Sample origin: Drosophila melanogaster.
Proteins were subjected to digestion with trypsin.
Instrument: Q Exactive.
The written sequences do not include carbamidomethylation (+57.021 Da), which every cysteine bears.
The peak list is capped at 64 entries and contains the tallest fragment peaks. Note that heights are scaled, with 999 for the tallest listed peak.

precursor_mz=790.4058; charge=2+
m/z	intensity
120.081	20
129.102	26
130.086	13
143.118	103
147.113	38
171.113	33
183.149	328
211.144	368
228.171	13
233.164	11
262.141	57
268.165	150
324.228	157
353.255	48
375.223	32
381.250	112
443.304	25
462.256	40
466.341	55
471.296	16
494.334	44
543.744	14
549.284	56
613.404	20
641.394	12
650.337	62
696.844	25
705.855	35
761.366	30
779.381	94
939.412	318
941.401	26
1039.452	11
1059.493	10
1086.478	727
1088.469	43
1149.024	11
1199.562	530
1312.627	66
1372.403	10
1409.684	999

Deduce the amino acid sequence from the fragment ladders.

With m/z 790.4058 and charge 2+, the precursor has a neutral mass of 1578.797 Da.

The y ladder begins at 19.018 (water plus a proton) and is read from the C-terminus:
y1 147.113: +128.095 = K
y2 262.141: +115.028 = D
y3 375.223: +113.082 = L/I
y4 462.256: +87.033 = S
y5 549.284: +87.028 = S
y6 650.337: +101.053 = T
y7 779.381: +129.044 = E
y8 939.412: +160.031 = C(+57.02)
y9 1086.478: +147.066 = F
y10 1199.562: +113.084 = L/I
y12 1409.684: +210.122 = a gap that fits L/I + P (order open)
Between the last y ion and the whole peptide (MH+): 170.12 = a gap that fits A + V, or G + L/I (order open)

The b ladder begins at 1.007 (a proton) and is read from the N-terminus:
b2 171.113: +170.106 = a gap that fits A + V, or G + L/I (order open)
b3 268.165: +97.052 = P
b4 381.250: +113.085 = L/I
b5 494.334: +113.084 = L/I
b6 641.394: +147.060 = F

So far the sequence reads [170.106 Da]PLLFCETSSLDK, with masses in place of the unread parts. L = Leu or Ile.

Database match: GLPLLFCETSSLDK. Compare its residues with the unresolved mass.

Gap 170.106 -> GL (170.106)
Its calculated mass is 1578.796 Da, and the precursor gives 1578.797.

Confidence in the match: firm, 99%
Peaks accounted for: 1409.684 = y12; 1086.478 = y9; 1199.562 = y10; 211.144 = int. LP; 183.149 = int. LP-CO; 939.412 = y8; 324.228 = int. LPL; 268.165 = b3; 381.250 = b4; 143.118 = a2; 779.381 = y7; 650.337 = y6; 262.141 = y2; 549.284 = y5; 466.341 = a5; 353.255 = a4; 494.334 = b5; 462.256 = y4; 147.113 = y1; 171.113 = b2; 375.223 = y3; 761.366 = y7-H2O; 129.102 = y1-H2O; 696.844 = y12-NH3++; 120.081 = imm F; 613.404 = a6; 471.296 = int. PLLF; 543.744 = y9++; 130.086 = y1-NH3; 641.394 = b6